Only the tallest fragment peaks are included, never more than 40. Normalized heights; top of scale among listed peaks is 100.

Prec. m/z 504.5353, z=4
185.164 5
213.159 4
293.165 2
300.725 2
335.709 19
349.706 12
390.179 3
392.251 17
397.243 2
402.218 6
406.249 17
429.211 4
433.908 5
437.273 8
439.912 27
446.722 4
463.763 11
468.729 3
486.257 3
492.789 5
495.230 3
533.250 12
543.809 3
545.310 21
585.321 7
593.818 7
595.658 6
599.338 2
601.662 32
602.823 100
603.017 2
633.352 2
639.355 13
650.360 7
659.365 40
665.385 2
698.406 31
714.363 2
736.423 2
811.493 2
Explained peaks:
y5++	300.725
y8++	437.273
y10++	545.310
y11++	602.823
y11+++	402.218
y12++	659.365
y12+++	439.912
y16+++	601.662
y17+++	639.355
b2+	213.159
b5+	585.321
b5++	293.165
b6+	698.406
b6++	349.706
b7+	811.493
b7++	406.249
b8++	463.763
y9-H2O++	492.789
y11-H2O++	593.818
y12-H2O++	650.360
b7-H2O++	397.243
a2+	185.164
IKED internal	486.257
Interpretation: VIKEDILDSETGDVLLKK
Estimated probability: 90%
Calculated monoisotopic mass: 2014.1198 Da
Precursor mass error: -3.8 ppm
Matched intensity: 80%
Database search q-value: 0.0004
Precursor neutral mass: 2014.112 Da
Residues the ladder does not order: K3-D5, S9-E10, T11-D13, V14-K18

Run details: The digestion used trypsin. Peptides were fragmented with CID and the spectra were recorded on LTQ Orbitrap Velos.